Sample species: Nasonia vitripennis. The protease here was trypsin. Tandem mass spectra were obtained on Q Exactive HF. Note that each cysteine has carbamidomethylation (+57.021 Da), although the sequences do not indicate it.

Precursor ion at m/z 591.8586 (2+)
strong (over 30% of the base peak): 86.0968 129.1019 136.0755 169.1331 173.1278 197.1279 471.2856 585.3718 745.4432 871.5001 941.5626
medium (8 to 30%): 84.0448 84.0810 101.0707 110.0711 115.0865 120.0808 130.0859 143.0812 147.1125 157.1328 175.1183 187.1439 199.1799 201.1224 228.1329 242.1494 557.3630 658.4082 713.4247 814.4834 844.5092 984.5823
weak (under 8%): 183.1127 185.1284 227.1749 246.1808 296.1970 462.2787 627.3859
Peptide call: AAVPVSTPTIVK
Probability: 99%
Competing matches: nothing close
Mods: none
Theoretical neutral mass: 1181.7020 Da
Precursor mass error: +0.6 ppm
Explained intensity: 65%
Backbone bonds with an ion: 8 of 11
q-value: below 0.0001
Peak labels: imm K-NH3 (84.0810) | imm L/I (86.0968) | a2 (115.0865) | y1-H2O (129.1019) | y1-NH3 (130.0859) | b2 (143.0812) | y1 (147.1125) | int. VP-CO (169.1331) | int. VP (197.1279) | b3 (242.1494) | y2 (246.1808) | int. VPV (296.1970) | y9-H2O++ (462.2787) | y9++ (471.2856) | y5 (557.3630) | y6 (658.4082) | y7 (745.4432) | y8 (844.5092) | y9 (941.5626)
Apparently also in the isolation window: VTLGTQPTVLR, charge 2, m/z 592.85; its peaks: y1 (175.1183) | b2 (201.1224) | y5 (585.3718) | y6 (713.4247) | y8 (871.5001) | y9 (984.5823)